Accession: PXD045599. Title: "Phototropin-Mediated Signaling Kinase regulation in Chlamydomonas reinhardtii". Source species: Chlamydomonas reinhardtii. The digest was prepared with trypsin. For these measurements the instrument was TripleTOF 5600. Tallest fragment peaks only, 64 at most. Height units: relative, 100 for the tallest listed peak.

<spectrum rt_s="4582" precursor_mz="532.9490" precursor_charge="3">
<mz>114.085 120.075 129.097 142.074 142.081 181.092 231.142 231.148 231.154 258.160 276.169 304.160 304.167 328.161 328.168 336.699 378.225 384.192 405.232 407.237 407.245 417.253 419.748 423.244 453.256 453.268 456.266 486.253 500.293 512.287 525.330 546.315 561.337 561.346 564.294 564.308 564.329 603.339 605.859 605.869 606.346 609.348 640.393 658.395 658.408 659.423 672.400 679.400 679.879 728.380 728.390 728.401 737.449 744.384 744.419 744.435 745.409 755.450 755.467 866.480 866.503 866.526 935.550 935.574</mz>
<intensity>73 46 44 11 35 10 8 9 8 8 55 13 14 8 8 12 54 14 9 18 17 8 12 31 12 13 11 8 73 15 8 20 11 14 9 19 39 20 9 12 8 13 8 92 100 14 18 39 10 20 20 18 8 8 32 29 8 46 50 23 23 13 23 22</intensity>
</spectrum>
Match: (+42.01)-VFKFPT(+79.97)PPGTQKK
How sure: confident
Runners-up: none close
PTMs: acetylation on the N-terminus and phosphorylation on T6
Calculated monoisotopic mass: 1595.8113 Da
Intensity explained: 38%
Cleavages seen: 6 of 12
Protein match: Chlorophyll a-b binding protein CP29 (Lhcb4, Q93WD2)
Protein positions: 2-14
Labelled peaks:
378.225,y7(2+)
384.192,int. PGTQ
417.253,b3
419.748,y8-H3PO4(2+)
423.244,int. FKF
500.293,precursor-H3PO4(3+)
512.287,int. PGTQK
546.315,b4-H2O
561.337,y5
564.329,b4
605.859,y11-H3PO4(2+)
640.393,y6-H2O
658.395,y6
679.400,y12-H3PO4(2+)
728.380,y12(2+)
737.449,y7-H2O
744.419,b6-H3PO4
755.450,y7
935.550,y9-H3PO4